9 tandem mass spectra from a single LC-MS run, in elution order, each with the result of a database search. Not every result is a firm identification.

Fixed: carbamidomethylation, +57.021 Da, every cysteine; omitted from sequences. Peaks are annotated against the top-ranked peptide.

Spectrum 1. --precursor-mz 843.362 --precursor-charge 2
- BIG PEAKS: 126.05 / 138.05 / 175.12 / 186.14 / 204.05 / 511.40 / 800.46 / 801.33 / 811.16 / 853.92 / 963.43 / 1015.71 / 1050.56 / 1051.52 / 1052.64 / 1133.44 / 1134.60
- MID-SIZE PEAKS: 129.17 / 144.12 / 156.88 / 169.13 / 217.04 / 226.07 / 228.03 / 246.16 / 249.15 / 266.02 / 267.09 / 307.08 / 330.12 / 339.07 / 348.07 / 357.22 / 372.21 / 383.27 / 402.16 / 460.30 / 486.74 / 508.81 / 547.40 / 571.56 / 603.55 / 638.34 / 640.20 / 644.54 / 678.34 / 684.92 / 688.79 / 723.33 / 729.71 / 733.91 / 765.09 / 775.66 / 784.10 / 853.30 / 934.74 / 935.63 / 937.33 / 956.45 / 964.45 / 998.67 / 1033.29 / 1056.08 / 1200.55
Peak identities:
- 175.12: y1
- 383.27: y3
- 511.40: y4
- 640.20: y5
- 800.46: y6
- 963.43: y7
- 1050.56: y8
- 357.22: b4-H2O
- 460.30: a5
- 228.03: b3-H2O or y2-H2O
- 246.16: b3 or y2
Peptide candidates:
1. ASSELM(+15.99)SYCEQHAR via the M+1 peak: 0.90
Matched intensity: 19%; Bond coverage: 7 of 13; Taxon: Sus scrofa

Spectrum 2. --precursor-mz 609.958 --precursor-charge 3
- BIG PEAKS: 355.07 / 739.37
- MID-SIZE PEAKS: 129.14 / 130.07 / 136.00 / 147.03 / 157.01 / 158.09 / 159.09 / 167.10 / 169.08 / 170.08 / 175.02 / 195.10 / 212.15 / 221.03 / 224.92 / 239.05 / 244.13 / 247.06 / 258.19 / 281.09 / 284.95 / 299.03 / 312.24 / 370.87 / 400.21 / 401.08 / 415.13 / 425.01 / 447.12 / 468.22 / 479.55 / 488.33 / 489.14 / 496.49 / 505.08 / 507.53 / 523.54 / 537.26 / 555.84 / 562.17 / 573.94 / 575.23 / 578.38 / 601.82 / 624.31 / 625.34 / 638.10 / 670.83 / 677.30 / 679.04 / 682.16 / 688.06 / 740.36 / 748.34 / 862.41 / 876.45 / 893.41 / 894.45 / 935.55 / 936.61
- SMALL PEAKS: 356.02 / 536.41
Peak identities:
- 175.02: y1
- 400.21: y3
- 537.26: y4
- 624.31: y5
- 739.37: y6
- 935.55: y8
- 573.94: y10++
- 258.19: b2
- 682.16: b6
- 893.41: b8
- 447.12: b8++
- 468.22: y8++ or a4
- 740.36: y6 isotope
- 894.45: b8 isotope
- 936.61: y8 isotope
Peptide candidates:
1. WATHGEPNPVN(+0.98)SHPQR: 0.98
Matched intensity: 32%; Bond coverage: 8 of 15

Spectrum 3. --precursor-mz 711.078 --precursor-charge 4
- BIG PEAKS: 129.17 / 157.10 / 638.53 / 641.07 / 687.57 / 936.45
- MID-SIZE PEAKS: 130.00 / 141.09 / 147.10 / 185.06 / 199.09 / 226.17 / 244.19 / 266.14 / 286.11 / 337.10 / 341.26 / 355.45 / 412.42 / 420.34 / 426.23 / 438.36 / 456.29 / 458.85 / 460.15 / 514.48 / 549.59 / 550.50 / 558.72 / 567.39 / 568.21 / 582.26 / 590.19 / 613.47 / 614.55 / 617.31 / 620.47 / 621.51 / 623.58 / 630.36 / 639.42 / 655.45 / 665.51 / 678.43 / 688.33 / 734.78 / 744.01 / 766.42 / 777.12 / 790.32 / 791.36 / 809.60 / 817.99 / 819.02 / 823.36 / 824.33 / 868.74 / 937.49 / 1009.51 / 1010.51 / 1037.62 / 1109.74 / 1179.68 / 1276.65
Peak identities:
- 147.10: y1
- 613.47: y5
- 936.45: y8
- 1037.62: y9
- 1179.68: y11
- 1276.65: y12
- 687.57: y13++
- 266.14: b3
- 337.10: b4
- 438.36: b5
- 567.39: b6
- 638.53: b7
- 766.42: b8
- 823.36: b9
- 1009.51: b11
- 734.78: b15++
- 129.17: y1-H2O
- 420.34: b5-H2O or y7++
- 639.42: b7 isotope
- 824.33: b9 isotope
- 937.49: y8 isotope
- 1010.51: b11 isotope
Peptide candidates:
1. PPAATEAQGADSENEPPAATPEPHEAEK: 0.99
Matched intensity: 44%; Bond coverage: 15 of 27

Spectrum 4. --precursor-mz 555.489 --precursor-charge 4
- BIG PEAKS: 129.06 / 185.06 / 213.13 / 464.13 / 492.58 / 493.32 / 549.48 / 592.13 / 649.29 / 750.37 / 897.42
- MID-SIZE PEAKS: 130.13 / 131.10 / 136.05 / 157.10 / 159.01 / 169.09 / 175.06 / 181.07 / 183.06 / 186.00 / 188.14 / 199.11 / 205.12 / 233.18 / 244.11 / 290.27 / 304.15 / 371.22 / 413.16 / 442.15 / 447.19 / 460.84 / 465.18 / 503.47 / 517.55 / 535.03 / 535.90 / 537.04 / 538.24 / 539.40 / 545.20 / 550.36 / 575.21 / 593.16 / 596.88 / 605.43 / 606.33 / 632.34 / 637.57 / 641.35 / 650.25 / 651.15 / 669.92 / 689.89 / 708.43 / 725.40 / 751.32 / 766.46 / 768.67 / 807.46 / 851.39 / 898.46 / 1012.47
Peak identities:
- 175.06: y1
- 304.15: y2
- 464.13: y3
- 592.13: y4
- 649.29: y5
- 750.37: y6
- 157.10: b2
- 492.58: b8++
- 549.48: b9++
- 641.35: b11++
- 669.92: b12++
- 575.21: y4-NH3
- 596.88: b10-H2O++
- 129.06: a2
- 465.18: y3 isotope
- 593.16: y4 isotope
- 650.25: y5 isotope
- 751.32: y6 isotope
Peptide candidates:
1. GVMM(+15.99)HHCN(+0.98)LIAGMTGQCER: 0.45
2. GVM(+15.99)MHHCN(+0.98)LIAGMTGQCER: 0.45
The doubt is over which residue is modified.
Taxon: Sus scrofa

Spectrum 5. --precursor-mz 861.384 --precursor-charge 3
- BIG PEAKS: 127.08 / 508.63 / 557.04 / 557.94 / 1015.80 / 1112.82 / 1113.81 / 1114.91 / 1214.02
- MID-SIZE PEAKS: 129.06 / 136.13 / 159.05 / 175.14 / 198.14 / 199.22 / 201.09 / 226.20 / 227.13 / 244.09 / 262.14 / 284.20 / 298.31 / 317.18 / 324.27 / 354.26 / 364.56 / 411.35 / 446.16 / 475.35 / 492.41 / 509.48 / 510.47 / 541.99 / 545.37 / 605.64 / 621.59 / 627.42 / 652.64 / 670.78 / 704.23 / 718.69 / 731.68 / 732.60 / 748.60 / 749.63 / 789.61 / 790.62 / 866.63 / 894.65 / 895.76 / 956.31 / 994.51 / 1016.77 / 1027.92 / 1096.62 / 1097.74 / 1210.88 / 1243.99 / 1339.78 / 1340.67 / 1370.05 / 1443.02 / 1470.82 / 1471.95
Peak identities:
- 492.41: y4
- 605.64: y5
- 718.69: y6
- 789.61: y7
- 1015.80: y9
- 508.63: y9++
- 1112.82: y10
- 557.04: y10++
- 1243.99: y11
- 545.37: b5
- 731.68: b6
- 894.65: b7
- 1096.62: b9
- 1339.78: b11
- 1470.82: b12
- 866.63: a7
- 732.60: b6 isotope
- 895.76: b7 isotope
- 1016.77: y9 isotope
- 1097.74: b9 isotope
- 1113.81: y10 isotope
- 1471.95: b12 isotope
Peptide candidates:
1. SADRDWYSDNEMPPEALIQGCK: 0.99
Matched intensity: 44%; Bond coverage: 11 of 21

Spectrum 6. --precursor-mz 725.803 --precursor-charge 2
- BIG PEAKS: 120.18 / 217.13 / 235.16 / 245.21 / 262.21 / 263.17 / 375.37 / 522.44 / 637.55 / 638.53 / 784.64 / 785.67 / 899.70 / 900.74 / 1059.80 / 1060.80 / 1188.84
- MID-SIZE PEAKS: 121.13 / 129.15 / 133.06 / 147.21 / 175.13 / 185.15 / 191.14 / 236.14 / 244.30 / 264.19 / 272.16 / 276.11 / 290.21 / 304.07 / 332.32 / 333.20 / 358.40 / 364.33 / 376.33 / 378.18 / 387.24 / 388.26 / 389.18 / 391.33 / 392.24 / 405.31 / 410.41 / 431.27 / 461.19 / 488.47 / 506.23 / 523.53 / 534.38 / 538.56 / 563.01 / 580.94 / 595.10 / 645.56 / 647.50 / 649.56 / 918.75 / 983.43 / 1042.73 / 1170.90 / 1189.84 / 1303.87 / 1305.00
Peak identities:
- 175.13: y1
- 262.21: y2
- 375.37: y3
- 522.44: y4
- 637.55: y5
- 784.64: y6
- 899.70: y7
- 1059.80: y8
- 1188.84: y9
- 595.10: y9++
- 1303.87: y10
- 263.17: b2
- 392.24: b3
- 244.30: y2-H2O
- 358.40: y3-NH3
- 1042.73: y8-NH3
- 245.21: b2-H2O
- 534.38: b4-H2O
- 235.16: a2
- 364.33: a3
- 376.33: y3 isotope
- 523.53: y4 isotope
- 638.53: y5 isotope
- 785.67: y6 isotope
- 900.74: y7 isotope
- 1060.80: y8 isotope
- 1189.84: y9 isotope
- 1305.00: y10 isotope
Peptide candidates:
1. FDECN(+0.98)FDFISR: 0.95
Matched intensity: 73%; Bond coverage: 10 of 10; Taxon: Sus scrofa

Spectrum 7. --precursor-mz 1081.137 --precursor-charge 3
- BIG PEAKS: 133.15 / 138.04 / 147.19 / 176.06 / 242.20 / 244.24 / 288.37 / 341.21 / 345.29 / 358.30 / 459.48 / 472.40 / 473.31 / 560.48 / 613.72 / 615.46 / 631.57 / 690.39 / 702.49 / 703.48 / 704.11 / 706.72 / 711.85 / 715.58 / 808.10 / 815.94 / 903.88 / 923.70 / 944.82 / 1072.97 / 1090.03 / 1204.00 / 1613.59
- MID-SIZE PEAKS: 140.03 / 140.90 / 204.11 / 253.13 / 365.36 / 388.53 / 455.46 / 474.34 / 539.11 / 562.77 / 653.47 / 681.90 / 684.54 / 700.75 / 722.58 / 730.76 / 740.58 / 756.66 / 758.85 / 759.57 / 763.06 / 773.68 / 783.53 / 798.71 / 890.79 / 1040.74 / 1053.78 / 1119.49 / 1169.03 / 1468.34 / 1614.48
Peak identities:
- 147.19: y1
- 244.24: y2
- 358.30: y3
- 459.48: y4
- 560.48: y5
- 631.57: y6
- 702.49: y7
- 815.94: y8
- 944.82: y9
- 1072.97: y10
- 1204.00: y11
- 288.37: b3
- 684.54: y7-H2O
- 798.71: y8-NH3
- 773.68: y14-H2O++
- 1468.34: y26-H2O++
- 703.48: y7 isotope
Peptide candidates:
1. GETYFM(+15.99)SCAPSCQAATQMMQELAATTNPK via the M+1 peak: 0.60
2. GETYFMSCAPSCQAATQM(+15.99)MQELAATTNPK via the M+1 peak: 0.25
The doubt is over which residue is modified.

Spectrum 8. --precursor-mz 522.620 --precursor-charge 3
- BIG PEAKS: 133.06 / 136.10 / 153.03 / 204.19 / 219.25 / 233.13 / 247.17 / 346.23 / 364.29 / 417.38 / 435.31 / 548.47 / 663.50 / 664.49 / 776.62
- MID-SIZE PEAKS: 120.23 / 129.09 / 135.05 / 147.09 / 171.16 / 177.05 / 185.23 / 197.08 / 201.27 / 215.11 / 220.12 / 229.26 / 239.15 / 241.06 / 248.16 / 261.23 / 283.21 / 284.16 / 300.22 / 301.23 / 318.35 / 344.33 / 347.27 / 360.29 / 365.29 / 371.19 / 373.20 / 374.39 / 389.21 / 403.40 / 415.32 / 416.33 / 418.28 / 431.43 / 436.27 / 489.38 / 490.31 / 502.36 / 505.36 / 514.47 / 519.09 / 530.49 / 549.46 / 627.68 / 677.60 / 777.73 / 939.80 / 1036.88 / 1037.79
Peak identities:
- 147.09: y1
- 204.19: y2
- 364.29: y3
- 435.31: y4
- 548.47: y5
- 663.50: y6
- 776.62: y7
- 519.09: y9++
- 247.17: b2
- 417.38: b4
- 530.49: b5
- 627.68: b6
- 229.26: b2-H2O
- 219.25: a2
- 318.35: a3
- 346.23: b3 or y3-H2O
- 120.23: imm(F)
- 136.10: imm(Y)
- 365.29: y3 isotope
- 418.28: b4 isotope
- 436.27: y4 isotope
- 549.46: y5 isotope
- 664.49: y6 isotope
- 777.73: y7 isotope
Peptide candidates:
1. VFVAIPYLN(+0.98)LACGK: 0.99
Matched intensity: 57%; Bond coverage: 11 of 13

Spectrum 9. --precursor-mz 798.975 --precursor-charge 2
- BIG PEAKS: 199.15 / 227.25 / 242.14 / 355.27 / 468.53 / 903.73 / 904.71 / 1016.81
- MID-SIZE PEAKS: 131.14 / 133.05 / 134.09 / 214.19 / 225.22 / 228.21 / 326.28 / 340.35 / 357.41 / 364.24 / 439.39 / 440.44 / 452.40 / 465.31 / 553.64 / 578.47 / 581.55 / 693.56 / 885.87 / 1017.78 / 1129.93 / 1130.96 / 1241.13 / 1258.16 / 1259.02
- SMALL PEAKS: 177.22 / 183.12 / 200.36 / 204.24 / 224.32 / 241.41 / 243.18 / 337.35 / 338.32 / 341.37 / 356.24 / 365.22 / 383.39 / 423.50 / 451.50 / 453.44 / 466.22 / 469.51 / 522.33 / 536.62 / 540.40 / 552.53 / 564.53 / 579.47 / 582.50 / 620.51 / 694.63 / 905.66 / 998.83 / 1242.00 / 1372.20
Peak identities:
- 204.24: y2
- 364.24: y3
- 465.31: y4
- 578.47: y5
- 693.56: y6
- 903.73: y8
- 452.40: y8++
- 1016.81: y9
- 1129.93: y10
- 227.25: b2
- 340.35: b3
- 468.53: b4
- 581.55: b5
- 451.50: b4-NH3
- 564.53: b5-NH3
- 199.15: a2
- 440.44: a4
- 553.64: a5
- 365.22: y3 isotope
- 466.22: y4 isotope
- 469.51: b4 isotope
- 579.47: y5 isotope
- 582.50: b5 isotope
- 1017.78: y9 isotope
- 1130.96: y10 isotope
Peptide candidates:
1. IILQILPLN(+0.98)LTCGK: 0.95
Matched intensity: 60%; Bond coverage: 10 of 13

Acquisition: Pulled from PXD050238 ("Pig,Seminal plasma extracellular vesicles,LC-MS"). The sample derives from Sus scrofa domesticus. The digesting enzyme was trypsin. MS2 spectra: HCD, acquired on Orbitrap Fusion. Expect fragment mass errors of up to 0.5 m/z.